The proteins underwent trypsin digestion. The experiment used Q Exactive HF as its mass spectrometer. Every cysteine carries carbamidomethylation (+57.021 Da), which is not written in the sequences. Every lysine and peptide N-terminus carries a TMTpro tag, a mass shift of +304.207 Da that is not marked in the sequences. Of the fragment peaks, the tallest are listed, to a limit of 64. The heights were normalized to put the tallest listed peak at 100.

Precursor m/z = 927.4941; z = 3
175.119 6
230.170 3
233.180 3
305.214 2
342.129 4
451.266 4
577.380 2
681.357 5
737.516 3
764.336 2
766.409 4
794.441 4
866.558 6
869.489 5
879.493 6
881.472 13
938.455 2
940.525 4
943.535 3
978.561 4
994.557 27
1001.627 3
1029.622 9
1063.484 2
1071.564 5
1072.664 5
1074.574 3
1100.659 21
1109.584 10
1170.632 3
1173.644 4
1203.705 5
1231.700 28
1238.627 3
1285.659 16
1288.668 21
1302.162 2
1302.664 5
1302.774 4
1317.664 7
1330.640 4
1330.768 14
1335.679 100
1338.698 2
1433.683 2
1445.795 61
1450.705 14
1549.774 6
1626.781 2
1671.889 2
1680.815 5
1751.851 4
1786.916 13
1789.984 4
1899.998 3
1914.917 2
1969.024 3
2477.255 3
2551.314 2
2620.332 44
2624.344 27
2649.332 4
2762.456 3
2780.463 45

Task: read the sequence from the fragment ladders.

Precursor: m/z 927.4941; charge: 3+; neutral mass: 2779.460 Da.

The y series goes from the C-terminus, and its starting value is water plus a proton (19.018):
y1 175.119: +156.101 = R
y3 451.266: +276.147 = a gap that fits L/I + Y (order open)
y5 681.357: +230.091 = a gap that fits E + T, or M + V (order open)
y6 794.441: +113.084 = L/I
y7 881.472: +87.031 = S
y8 994.557: +113.085 = L/I
y9 1109.584: +115.027 = D
y10 1238.627: +129.043 = E
y11 1335.679: +97.052 = P
y12 1450.705: +115.026 = D
y13 1549.774: +99.069 = V
y14 1680.815: +131.041 = M
y15 1751.851: +71.036 = A
y16 1914.917: +163.066 = Y
What remains between the final y ion and the whole peptide (MH+)? 865.55 = a gap that fits E + K(+304.21), after taking off the terminal +304.21 (order open)

b series, read from the N-terminus, starting from a proton (1.007):
b1 737.516: +736.509 = K(+304.21) with the terminal +304.21
b2 866.558: +129.042 = E
b3 1029.622: +163.064 = Y
b4 1100.659: +71.037 = A
b5 1231.700: +131.041 = M
b6 1330.768: +99.068 = V
b7 1445.795: +115.027 = D
b9 1671.889: +226.094 = a gap that fits E + P (order open)
b10 1786.916: +115.027 = D
b11 1899.998: +113.082 = L/I

These steps get as far as KEYAMVDPEDLSL[gap 230.091][gap 276.147]R, leaving the gaps open. L stands for leucine or isoleucine, which have the same mass.

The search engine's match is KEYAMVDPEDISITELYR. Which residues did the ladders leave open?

Gap 230.091 -> TE (230.090)
Gap 276.147 -> LY (276.147)
Peptide mass: 2779.460 Da (calculated).

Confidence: firm
Peak assignments:
- y1, 175.119
- y3, 451.266
- y5, 681.357
- y6, 794.441
- y7, 881.472
- y8, 994.557
- y9, 1109.584
- y10, 1238.627
- y11, 1335.679
- y12, 1450.705
- y13, 1549.774
- y14, 1680.815
- y15, 1751.851
- y16, 1914.917
- b1, 737.516
- b2, 866.558
- b3, 1029.622
- b4, 1100.659
- b5, 1231.700
- b6, 1330.768
- b7, 1445.795
- b9, 1671.889
- b10, 1786.916
- b11, 1899.998
- y11-H2O, 1317.664
- y12-NH3, 1433.683
- b12-H2O, 1969.024
- a3, 1001.627
- a4, 1072.664
- a5, 1203.705
- a6, 1302.774
- p, 2780.463
- internal DPE, 342.129
- cleaved tag, 305.214
Probably mixed in: CSTLLVVGDNSPAVEAVVECNSR, charge 3, m/z 927.47; its peaks: y6 764.336, b4 766.409, b5 879.493, b6 978.561, y9 1063.484, y12 1330.640